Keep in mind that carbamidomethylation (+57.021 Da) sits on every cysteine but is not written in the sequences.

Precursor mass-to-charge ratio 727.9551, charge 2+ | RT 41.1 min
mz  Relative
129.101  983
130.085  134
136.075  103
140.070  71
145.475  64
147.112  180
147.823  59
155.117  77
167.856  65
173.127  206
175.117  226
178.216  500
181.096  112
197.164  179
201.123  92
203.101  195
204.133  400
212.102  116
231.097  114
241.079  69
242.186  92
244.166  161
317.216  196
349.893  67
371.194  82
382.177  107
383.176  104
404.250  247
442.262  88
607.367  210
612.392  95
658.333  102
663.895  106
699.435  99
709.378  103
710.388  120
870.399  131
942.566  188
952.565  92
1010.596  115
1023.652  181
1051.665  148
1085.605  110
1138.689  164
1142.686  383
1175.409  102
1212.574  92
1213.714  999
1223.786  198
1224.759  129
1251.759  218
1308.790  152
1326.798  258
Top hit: KIASLSRPVVSLGK - 0.99
Modified residues: none; Formula: C65H119N19O18; Precursor error: -1.6 ppm; Intensity explained: 57%; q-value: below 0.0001; From protein: Enoyl-CoA hydratase domain-containing protein 3, mitochondrial (ECHDC3, Q96DC8)
Assignments: 1213.714 [y12], 129.101 [y1-18], 204.133 [y2], 1142.686 [y11], 1326.798 [y13], 404.250 [y4], 1251.759 [b12], 607.367 [y12^2], 173.127 [int. SL-28], 317.216 [y3], 942.566 [y9], 147.112 [y1], 1138.689 [b11], 1308.790 [b13], 1051.665 [b10], 130.085 [y1-17], 663.895 [y13^2], 699.435 [y7], 201.123 [int. SL], 242.186 [b2]

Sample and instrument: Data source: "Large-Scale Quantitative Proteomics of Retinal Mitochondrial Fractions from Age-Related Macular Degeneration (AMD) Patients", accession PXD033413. Origin (species): Homo sapiens. The sample: material: retinal pigment epithelium, organelle-enriched fraction; clinical group: no AMD (Minnesota Grading System stage 1). Cleavage enzyme: trypsin. The peptides were measured on Orbitrap Fusion Lumos.